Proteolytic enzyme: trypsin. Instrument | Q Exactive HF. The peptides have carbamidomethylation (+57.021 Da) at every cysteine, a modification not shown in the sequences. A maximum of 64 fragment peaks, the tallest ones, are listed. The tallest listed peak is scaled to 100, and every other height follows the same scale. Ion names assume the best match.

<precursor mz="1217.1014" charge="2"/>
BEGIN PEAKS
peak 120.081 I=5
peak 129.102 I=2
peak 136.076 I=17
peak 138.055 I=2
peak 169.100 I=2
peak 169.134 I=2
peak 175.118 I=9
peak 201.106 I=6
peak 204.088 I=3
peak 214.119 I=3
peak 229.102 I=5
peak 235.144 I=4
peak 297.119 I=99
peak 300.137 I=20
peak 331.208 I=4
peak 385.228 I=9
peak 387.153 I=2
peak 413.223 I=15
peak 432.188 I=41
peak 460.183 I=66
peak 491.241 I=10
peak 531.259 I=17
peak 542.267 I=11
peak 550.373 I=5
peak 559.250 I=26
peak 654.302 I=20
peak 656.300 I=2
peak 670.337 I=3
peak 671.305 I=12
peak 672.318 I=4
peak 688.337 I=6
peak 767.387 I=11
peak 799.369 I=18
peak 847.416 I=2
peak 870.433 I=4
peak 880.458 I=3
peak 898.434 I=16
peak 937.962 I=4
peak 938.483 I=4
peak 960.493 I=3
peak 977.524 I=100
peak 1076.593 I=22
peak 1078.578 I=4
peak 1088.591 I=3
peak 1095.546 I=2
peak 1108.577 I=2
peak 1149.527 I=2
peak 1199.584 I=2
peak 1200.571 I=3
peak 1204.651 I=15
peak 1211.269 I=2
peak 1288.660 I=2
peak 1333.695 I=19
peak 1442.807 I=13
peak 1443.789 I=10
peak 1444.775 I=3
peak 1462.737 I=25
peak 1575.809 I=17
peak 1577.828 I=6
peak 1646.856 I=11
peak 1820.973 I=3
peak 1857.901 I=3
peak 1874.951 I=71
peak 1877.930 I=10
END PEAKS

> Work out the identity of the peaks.
y1 = 175.118; y3 = 331.208; y4 = 491.241; y5 = 654.302; y6 = 767.387; y8 = 977.524; y9 = 1076.593; y10 = 1204.651; y11 = 1333.695; y12 = 1462.737; y13 = 1575.809; y14 = 1646.856; y16 = 1874.951; b3 = 297.119; b4 = 460.183; b5 = 559.250; b6 = 656.300; y8-17 = 960.493; a4 = 432.188; a5 = 531.259; int(PM-28) = 201.106; int(PM) = 229.102; int(PMA) = 300.137; int(EEQ) = 387.153; int(PMAI) = 413.223; int(PMAIE) = 542.267; int(PMAIEE) = 671.305; Y immonium = 136.076

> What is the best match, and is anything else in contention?
[-17.0265]-QGQYVPMAIEEQVPIIYCGVR
Confidence: almost certain, 99%

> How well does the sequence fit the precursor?
The calculated m/z is 1217.1007, so the error is +0.6 ppm.

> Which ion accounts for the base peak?
m/z 977.524 is assigned as y8, that is, the last 8 residues (PIIYCGVR), charge 1+.